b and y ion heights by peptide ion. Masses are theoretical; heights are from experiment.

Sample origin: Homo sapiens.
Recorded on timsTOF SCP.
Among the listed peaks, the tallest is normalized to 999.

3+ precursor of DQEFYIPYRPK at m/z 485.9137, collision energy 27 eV
244.09	301	b(2)
330.70	274	y(5)^2+
373.14	359	b(3)
387.24	427	y(6)^2+
400.27	260	y(3)
520.20	284	b(4)
542.30	255	y(8)^2+
563.33	276	y(4)
606.82	228	y(9)^2+
660.38	999	y(5)
683.27	204	b(5)
773.47	170	y(6)

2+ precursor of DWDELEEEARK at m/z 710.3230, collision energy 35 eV
302.11	999	b(2)
303.21	900	y(2)
374.25	487	y(3)
417.14	545	b(3)
503.29	611	y(4)
546.18	892	b(4)
632.34	586	y(5)
659.27	694	b(5)
761.38	462	y(6)
788.31	636	b(6)
874.46	702	y(7)
1003.51	289	y(8)
1118.53	503	y(9)

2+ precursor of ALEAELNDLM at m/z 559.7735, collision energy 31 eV
314.17	440	b(3)
378.17	408	y(3)
385.21	488	b(4)
514.25	184	b(5)
627.33	999	b(6)
856.40	392	b(8)
934.42	328	y(8)

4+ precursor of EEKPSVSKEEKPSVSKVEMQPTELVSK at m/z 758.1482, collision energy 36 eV
259.09	508	b(2)
379.19	999	b(7)^2+
572.28	687	b(10)^2+
757.37	294	b(7)
773.44	347	y(7)
821.42	595	b(15)^2+
879.97	456	y(16)^2+
885.47	473	b(8)
1032.54	589	y(9)
1271.65	289	b(11)

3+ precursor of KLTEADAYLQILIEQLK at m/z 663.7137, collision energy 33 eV
446.72	999	b(8)^2+
630.38	708	y(5)
658.34	636	b(6)
729.38	563	b(7)
736.92	799	b(13)^2+
743.47	481	y(6)
856.55	436	y(7)

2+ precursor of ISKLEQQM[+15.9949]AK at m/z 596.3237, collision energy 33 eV
365.19	959	y(3)
442.30	939	b(4)
493.24	709	y(4)
621.30	999	y(5)
699.40	899	b(6)
750.35	729	y(6)
827.46	689	b(7)
863.43	539	y(7)
991.52	360	y(8)

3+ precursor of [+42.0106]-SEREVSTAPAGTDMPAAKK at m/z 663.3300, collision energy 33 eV
275.21	348	y(2)
322.16	440	b(5)^2+
346.24	428	y(3)
417.28	254	y(4)
500.24	645	b(9)^2+
514.33	689	y(5)
543.78	999	y(11)^2+
544.24	124	b(4)
564.27	589	b(11)^2+
579.30	230	y(12)^2+
643.30	459	b(5)
645.38	534	y(6)
730.34	552	b(6)
760.40	304	y(7)
786.35	112	b(15)^2+
831.38	279	b(7)
902.42	739	b(8)
918.47	186	y(9)
989.51	403	y(10)
1070.51	391	b(10)
1086.56	478	y(11)
1157.60	540	y(12)
1474.65	236	b(14)

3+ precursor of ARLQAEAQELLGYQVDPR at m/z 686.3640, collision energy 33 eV
272.17	579	y(2)
434.74	383	b(8)^2+
469.29	646	b(4)
486.27	563	y(4)
499.26	999	b(9)^2+
540.33	68	b(5)
555.80	977	b(10)^2+
612.34	225	b(11)^2+
614.33	496	y(5)
669.37	413	b(6)
740.40	473	b(7)
777.39	203	y(6)
786.41	676	b(14)^2+
834.41	451	y(7)
868.46	248	b(8)
947.49	413	y(8)
997.51	901	b(9)
1060.58	593	y(9)
1110.59	180	b(10)
1280.70	376	b(12)
1317.68	270	y(11)

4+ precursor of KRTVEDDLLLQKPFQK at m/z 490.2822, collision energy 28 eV
388.23	798	y(6)^2+
422.24	564	y(3)
422.71	975	b(7)^2+
444.77	814	y(7)^2+
479.25	999	b(8)^2+
519.29	596	y(4)
535.80	701	b(9)^2+
557.85	919	y(9)^2+
615.37	532	y(10)^2+
647.39	975	y(5)
775.45	346	y(6)
844.42	612	b(7)
957.50	572	b(8)